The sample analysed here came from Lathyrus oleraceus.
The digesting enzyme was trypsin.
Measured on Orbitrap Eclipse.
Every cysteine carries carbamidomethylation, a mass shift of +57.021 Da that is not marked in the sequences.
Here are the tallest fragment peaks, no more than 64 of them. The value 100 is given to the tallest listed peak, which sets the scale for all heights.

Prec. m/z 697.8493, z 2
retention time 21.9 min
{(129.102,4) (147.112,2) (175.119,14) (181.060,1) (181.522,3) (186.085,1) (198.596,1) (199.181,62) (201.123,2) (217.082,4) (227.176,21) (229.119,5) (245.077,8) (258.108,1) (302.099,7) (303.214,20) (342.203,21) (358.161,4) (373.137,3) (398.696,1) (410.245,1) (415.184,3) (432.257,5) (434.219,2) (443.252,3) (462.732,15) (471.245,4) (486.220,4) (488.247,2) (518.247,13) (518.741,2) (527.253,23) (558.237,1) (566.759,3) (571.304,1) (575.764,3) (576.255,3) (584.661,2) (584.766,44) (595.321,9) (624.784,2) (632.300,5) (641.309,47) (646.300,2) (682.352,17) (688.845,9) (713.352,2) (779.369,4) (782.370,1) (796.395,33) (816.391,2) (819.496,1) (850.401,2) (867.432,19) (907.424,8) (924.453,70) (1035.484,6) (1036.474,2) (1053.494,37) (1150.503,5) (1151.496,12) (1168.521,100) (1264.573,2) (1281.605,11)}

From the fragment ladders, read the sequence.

For the precursor at m/z 697.8493 in charge state 2+, the neutral mass is 1393.684 Da.

Reading the y ions from the C-terminus, with water plus a proton (19.018) as the start:
y1 175.119: +156.101 = R
y2 303.214: +128.095 = K
y3 432.257: +129.043 = E
y4 595.321: +163.064 = Y
y5 682.352: +87.031 = S
y6 796.395: +114.043 = N
y7 867.432: +71.037 = A
y8 924.453: +57.021 = G
y9 1053.494: +129.041 = E
y10 1168.521: +115.027 = D
y11 1281.605: +113.084 = L/I
Remainder from the last y ion to MH+: 113.09 = L/I

Reading from the N-terminal end, the b series starts at a proton (1.007):
b2 227.176: +226.169 = possibly L/I + L/I
b3 342.203: +115.027 = D
b4 471.245: +129.042 = E
b? 713.352: +242.107 = a gap that may be E + L/I, or N + Q (this step gives no order)

The sequence assigned to this spectrum is ILDEGANSYEKR, and its computed mass is 1393.684 Da. Caveat: nothing in these steps tells L from I.

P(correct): 0.99
Labelled peaks: {"1168.521": "y10", "924.453": "y8", "199.181": "a2", "641.309": "y11²⁺", "584.766": "y10²⁺", "1053.494": "y9", "796.395": "y6", "527.253": "y9²⁺", "342.203": "b3", "227.176": "b2", "303.214": "y2", "867.432": "y7", "682.352": "y5", "462.732": "y8²⁺", "175.119": "y1", "518.247": "y9-H2O²⁺", "1151.496": "y10-NH3", "1281.605": "y11", "688.845": "prec-H2O²⁺", "595.321": "y4", "245.077": "int DE", "907.424": "y8-NH3", "302.099": "int DEG", "1035.484": "y9-H2O", "229.119": "int LD", "632.300": "y11-H2O²⁺", "432.257": "y3", "779.369": "y6-NH3", "217.082": "int DE-CO", "358.161": "int LDE", "471.245": "b4", "415.184": "int LDEG", "575.764": "y10-H2O²⁺", "373.137": "int DEGA", "576.255": "y10-NH3²⁺", "443.252": "a4", "201.123": "int LD-CO", "1036.474": "y9-NH3", "434.219": "y7²⁺", "850.401": "y7-NH3", "713.352": "b7", "1264.573": "y11-NH3", "518.741": "y9-NH3²⁺", "258.108": "int EGA", "782.370": "b8-H2O"}